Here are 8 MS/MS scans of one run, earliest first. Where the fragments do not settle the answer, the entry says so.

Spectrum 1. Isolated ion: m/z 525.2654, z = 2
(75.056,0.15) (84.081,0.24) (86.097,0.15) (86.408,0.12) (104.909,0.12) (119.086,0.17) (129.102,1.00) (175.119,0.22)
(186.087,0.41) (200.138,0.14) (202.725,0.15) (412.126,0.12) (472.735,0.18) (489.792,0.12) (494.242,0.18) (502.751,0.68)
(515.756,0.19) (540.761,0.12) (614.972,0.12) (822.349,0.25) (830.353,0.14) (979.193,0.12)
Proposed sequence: KVPEEYER
ID confidence: 0.70
Assignments:
84.081 imm(K-NH3)
175.119 y1
822.349 y6

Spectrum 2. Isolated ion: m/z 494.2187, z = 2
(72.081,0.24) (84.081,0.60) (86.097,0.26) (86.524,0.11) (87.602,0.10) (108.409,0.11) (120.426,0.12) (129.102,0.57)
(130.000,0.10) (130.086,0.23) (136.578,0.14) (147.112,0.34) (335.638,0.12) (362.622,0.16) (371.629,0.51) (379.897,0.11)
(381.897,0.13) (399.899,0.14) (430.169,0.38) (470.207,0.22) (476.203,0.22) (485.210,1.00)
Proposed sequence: unidentified

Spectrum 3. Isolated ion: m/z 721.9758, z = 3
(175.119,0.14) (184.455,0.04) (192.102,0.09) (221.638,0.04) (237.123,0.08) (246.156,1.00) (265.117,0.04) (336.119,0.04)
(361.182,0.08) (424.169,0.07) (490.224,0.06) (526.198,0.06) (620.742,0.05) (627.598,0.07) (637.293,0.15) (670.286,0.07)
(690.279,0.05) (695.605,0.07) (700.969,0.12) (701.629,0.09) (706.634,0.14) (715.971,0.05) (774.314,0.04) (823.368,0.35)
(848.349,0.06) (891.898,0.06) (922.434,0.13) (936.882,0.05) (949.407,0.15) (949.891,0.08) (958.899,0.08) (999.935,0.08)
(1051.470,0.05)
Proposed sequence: no reliable match

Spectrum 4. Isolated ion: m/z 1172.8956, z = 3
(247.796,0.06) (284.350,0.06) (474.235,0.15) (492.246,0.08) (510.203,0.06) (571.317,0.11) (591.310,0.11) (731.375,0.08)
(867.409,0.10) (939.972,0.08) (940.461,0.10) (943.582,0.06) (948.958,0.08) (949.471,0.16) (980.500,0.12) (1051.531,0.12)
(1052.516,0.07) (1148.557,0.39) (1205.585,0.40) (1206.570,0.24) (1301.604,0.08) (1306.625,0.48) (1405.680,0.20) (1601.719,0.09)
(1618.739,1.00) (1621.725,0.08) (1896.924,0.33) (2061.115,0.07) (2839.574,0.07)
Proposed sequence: unidentified

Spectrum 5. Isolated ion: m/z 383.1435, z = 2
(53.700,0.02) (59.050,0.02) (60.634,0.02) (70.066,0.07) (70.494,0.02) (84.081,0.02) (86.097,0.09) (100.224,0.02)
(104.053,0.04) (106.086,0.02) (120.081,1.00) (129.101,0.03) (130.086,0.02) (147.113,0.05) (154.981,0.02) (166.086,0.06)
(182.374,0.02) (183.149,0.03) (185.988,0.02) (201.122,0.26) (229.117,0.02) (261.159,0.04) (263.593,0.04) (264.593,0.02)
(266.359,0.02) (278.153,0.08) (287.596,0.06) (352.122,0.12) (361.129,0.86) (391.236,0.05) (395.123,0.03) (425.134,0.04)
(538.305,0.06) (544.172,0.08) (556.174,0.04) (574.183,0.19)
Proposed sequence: unknown

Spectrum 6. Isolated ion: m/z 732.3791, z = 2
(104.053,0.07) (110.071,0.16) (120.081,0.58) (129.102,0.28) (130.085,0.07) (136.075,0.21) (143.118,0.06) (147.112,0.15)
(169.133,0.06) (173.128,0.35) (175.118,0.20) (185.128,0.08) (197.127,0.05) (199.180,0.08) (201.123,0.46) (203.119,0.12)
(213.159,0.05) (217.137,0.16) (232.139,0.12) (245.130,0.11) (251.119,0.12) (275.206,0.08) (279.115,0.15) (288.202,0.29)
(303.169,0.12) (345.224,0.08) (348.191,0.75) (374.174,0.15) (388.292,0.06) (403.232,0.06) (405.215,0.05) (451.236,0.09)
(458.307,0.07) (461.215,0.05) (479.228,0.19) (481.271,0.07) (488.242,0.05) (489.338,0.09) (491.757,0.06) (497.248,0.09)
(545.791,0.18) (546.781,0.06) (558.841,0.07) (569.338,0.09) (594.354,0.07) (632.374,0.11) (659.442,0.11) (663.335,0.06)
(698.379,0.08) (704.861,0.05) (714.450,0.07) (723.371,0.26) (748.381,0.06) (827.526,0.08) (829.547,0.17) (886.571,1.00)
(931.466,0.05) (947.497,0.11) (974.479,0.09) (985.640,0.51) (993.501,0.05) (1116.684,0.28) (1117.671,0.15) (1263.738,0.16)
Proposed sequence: none found
Several fragments fit a peptide of similar m/z: SLFMVGGIGLTLKK (2+), giving y1 147.112, b2 201.123, y2 275.206, b3 348.191, y3 388.292, y4 489.338, y6 659.442, y8 829.547, y9 886.571, y10 985.640, y11 1116.684

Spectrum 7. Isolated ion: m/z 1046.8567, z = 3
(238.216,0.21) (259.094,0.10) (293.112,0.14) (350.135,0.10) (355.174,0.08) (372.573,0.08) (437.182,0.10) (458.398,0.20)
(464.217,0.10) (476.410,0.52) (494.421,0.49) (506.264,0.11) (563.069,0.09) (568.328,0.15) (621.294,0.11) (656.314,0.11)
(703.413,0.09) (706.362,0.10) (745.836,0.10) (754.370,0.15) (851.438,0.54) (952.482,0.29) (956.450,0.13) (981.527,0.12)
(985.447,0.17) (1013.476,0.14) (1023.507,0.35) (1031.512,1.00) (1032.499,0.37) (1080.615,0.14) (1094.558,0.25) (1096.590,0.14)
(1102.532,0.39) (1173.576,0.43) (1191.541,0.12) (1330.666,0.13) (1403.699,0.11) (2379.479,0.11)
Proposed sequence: unidentified

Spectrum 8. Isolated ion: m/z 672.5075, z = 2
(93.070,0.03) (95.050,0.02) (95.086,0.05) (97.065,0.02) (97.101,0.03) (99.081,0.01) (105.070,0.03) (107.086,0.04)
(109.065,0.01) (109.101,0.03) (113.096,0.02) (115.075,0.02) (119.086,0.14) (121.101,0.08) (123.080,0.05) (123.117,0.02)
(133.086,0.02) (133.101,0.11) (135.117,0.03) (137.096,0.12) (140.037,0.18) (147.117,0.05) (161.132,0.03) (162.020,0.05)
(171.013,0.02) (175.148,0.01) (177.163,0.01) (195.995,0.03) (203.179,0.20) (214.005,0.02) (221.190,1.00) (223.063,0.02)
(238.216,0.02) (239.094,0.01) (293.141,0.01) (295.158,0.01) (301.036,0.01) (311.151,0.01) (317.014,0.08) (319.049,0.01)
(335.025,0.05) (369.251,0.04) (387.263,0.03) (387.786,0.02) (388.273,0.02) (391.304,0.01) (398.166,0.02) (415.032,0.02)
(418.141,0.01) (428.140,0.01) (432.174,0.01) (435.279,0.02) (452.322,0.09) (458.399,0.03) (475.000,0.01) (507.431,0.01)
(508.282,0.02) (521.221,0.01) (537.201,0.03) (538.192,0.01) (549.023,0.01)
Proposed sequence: none found

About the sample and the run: organism=Bacillus atrophaeus ATCC 9372. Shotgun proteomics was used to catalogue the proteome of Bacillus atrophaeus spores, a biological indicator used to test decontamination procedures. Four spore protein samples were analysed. Experimental condition: strain: ATCC 9372; material: spores; extract: SDS-PAGE single band, trypsin digest. Proteins were digested with trypsin. Run on Q Exactive HF.